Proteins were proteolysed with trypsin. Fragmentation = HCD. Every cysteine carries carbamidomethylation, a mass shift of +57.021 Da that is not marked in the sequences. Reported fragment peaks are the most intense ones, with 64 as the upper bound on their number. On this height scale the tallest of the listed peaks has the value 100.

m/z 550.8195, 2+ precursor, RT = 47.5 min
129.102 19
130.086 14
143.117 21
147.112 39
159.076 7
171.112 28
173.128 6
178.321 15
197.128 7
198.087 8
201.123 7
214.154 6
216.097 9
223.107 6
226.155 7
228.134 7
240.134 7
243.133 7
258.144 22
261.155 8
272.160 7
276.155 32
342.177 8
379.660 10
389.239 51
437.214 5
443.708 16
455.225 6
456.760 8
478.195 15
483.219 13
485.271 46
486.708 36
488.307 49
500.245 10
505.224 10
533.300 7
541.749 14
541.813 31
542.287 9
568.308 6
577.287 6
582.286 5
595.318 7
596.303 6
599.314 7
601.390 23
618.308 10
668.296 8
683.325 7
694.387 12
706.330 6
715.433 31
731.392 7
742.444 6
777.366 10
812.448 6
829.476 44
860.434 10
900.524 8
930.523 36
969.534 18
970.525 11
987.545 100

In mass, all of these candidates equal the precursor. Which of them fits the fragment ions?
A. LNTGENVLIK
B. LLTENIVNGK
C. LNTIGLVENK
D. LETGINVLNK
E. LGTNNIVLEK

The answer is E.

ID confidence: 99%
Ions assigned: 987.545 y9, 389.239 y3, 488.307 y4, 485.271 y9-18(2+), 829.476 y7, 147.112 y1, 930.523 y8, 276.155 y2, 541.813 precursor-18(2+), 715.433 y6, 171.112 b2, 601.390 y5, 258.144 y2-18, 143.117 a2, 129.102 y1-18, 969.534 y9-18, 130.086 y1-17, 483.219 b5-17, 694.387 b7-18, 970.525 y9-17, 500.245 b5, 216.097 internal-TN, 198.087 internal-TN-18, 342.177 internal-NNI, 456.760 y8-18(2+), 159.076 internal-GT, 228.134 internal-NI, 595.318 b6-18, 272.160 b3, 243.133 internal-LE, 812.448 y7-17, 596.303 b6-17
Probably mixed in: QIELIEDGGK (2+), giving 261.155 y3, 505.224 y5, 618.308 y6, 731.392 y7, 860.434 y8